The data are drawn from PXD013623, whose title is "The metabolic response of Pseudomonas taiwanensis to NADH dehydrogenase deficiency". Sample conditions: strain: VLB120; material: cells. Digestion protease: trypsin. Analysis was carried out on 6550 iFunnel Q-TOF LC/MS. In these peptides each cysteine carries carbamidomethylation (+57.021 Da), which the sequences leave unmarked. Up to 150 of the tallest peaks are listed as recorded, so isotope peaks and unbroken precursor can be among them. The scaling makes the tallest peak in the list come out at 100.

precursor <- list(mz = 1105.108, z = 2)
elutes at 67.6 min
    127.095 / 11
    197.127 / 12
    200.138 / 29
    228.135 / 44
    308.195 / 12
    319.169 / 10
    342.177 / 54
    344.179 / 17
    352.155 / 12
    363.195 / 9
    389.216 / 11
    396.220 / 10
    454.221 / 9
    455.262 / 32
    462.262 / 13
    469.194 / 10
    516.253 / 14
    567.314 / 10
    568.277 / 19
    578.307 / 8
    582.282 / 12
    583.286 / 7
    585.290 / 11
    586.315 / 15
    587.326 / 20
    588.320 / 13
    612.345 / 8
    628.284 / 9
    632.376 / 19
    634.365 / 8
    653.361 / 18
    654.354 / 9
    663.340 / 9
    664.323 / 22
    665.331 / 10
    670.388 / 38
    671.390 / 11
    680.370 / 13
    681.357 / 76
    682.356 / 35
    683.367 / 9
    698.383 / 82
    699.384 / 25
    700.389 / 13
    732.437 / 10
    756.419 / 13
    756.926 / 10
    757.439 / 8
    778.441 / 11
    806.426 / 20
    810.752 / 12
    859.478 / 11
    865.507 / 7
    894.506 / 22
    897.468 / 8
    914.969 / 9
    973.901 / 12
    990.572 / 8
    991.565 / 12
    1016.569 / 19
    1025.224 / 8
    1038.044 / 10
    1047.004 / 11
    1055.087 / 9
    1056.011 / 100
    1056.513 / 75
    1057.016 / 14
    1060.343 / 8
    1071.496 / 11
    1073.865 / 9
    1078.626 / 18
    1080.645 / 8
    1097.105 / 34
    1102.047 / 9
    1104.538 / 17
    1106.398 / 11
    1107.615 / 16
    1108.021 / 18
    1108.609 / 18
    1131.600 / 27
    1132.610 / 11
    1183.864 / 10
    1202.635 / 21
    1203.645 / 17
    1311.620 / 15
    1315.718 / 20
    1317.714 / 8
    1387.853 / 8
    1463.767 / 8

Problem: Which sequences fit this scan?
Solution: LNNISGVPVLAN[+0.9840]GDLVGIVTSR [firm]

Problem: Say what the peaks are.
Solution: y3 363.195; y4 462.262; y6 632.376; y10 1016.569; y11 1131.600; y12 1202.635; y13 1315.718; y15^2 756.419; y20^2 991.565; b2 228.135; b3 342.177; b4 455.262; b7 698.383; b9 894.506; b11 1078.626; b6-17 582.282; b7-18 680.370; b7-17 681.357; b10-17 990.572; a2 200.138; a7 670.388; VP internal 197.127; b6-17 isotope 583.286; a7 isotope 671.390; b7-17 isotope 682.356; b7 isotope 699.384; b7 2nd isotope 700.389; y15^2 isotope 756.926; y11 isotope 1132.610; y12 isotope 1203.645

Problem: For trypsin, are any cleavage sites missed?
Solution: None.

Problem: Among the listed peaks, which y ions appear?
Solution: y3, y4, y6, y10, y11, y12, y13, y15 and y20.

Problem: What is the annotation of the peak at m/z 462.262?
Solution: The signal at m/z 462.262 is annotated y4: the last 4 residues (VTSR), charge 1+.